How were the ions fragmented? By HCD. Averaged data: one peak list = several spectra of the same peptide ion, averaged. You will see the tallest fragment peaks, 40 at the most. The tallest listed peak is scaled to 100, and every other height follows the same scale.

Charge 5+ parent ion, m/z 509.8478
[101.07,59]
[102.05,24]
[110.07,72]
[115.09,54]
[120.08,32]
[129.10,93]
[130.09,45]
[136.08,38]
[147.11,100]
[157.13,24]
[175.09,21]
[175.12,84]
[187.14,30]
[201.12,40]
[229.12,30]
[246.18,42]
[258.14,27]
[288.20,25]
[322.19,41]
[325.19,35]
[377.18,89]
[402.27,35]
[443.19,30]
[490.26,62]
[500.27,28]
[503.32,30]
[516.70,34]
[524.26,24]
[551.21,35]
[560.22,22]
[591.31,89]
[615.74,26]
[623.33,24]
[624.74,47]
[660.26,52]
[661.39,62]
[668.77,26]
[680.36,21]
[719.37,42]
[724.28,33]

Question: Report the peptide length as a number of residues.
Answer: Length: 23 residues.

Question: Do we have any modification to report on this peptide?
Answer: Affirmative: oxidation on M8.

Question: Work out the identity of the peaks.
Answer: 147.11 -> y1 +K; 246.18 -> y2 +V; 402.27 -> y4 +GV; 503.32 -> y5 +T; 661.39 -> y7 +SA; 443.19 -> b7++; 516.70 -> b8++ +M[+15.9949]; 560.22 -> b9++ +S; 624.74 -> b10++ +E; 660.26 -> b11++ +A; 724.28 -> b12++ +Q; 129.10 -> y1-H2O; 130.09 -> y1-NH3; 551.21 -> b9-H2O++; 615.74 -> b10-H2O++; 201.12 -> internal IS; 258.14 -> internal TGV; 325.19 -> internal PQV; 101.07 -> imm(Q); 102.05 -> imm(E); 110.07 -> imm(H)

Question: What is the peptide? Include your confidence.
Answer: NEHHHETM[+15.9949]SEAQPQVISATGVVK
Estimated confidence: 99%

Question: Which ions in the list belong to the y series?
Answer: y1, y2, y4, y5 and y7.

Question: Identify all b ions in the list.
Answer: b7, b8, b9, b10, b11 and b12.

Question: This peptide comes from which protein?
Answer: Cation efflux system protein CusF (cusF, P77214), residues 23 to 45.

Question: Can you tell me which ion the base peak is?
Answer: Ion y1 is the peak at m/z 147.11: the last residue (K), charge 1+.